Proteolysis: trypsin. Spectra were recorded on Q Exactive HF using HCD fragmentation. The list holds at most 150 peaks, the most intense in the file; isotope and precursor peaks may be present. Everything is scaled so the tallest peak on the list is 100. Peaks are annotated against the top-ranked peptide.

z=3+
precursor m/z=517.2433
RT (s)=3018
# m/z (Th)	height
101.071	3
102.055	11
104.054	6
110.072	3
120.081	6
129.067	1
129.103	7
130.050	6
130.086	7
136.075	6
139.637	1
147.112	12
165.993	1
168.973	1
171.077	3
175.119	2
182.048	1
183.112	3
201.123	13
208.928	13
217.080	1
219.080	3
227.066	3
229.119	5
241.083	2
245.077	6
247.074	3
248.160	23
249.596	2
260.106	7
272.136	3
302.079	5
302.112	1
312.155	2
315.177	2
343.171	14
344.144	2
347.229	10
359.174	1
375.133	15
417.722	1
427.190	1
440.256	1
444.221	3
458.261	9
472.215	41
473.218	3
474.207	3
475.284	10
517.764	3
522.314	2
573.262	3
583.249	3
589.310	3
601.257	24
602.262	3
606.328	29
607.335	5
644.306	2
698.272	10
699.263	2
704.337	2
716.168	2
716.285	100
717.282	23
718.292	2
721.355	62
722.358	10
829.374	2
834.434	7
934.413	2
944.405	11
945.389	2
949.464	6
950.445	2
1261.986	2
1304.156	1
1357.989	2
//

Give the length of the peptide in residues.
13 residues.

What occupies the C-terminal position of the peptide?
Lysine, K.

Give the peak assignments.
147.112 = y1 +K, 248.160 = y2 +T, 347.229 = y3 +V, 475.284 = y4 +Q, 606.328 = y5 +M, 721.355 = y6 +D, 834.434 = y7 +L, 417.722 = y7++, 949.464 = y8 +D, 272.136 = b2 +RD, 343.171 = b3 +A, 472.215 = b4 +E, 601.257 = b5 +E, 716.285 = b6 +D, 829.374 = b7 +L, 944.405 = b8 +D, 129.103 = y1-H2O, 130.086 = y1-NH3, 458.261 = y4-NH3, 704.337 = y6-NH3, 583.249 = b5-H2O, 698.272 = b6-H2O, 699.263 = b6-NH3, 315.177 = a3, 444.221 = a4, 573.262 = a5, 183.112 = internal-VT-H2O, 201.123 = internal-VT, 217.080 = internal-ED-CO, 219.080 = internal-DM-CO, 227.066 = internal-ED-H2O, 229.119 = internal-DL, 245.077 = internal-ED, 247.074 = internal-DM, 260.106 = internal-MQ, 344.144 = internal-DLD, 359.174 = internal-MQV, 375.133 = internal-DMQ, 101.071 = imm Q, 102.055 = imm E, 104.054 = imm M, 473.218 = b4 M+1, 602.262 = b5 M+1, 607.335 = y5 M+1, 717.282 = b6 M+1, 722.358 = y6 M+1

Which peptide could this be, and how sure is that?
RDAEEDLDMQVTK
Estimated probability: 99%
Not ruled out: none in contention

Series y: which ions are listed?
y1, y2, y3, y4, y5, y6, y7 and y8.

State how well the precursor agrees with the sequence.
theoretical_mz=517.2436; error=-0.6 ppm.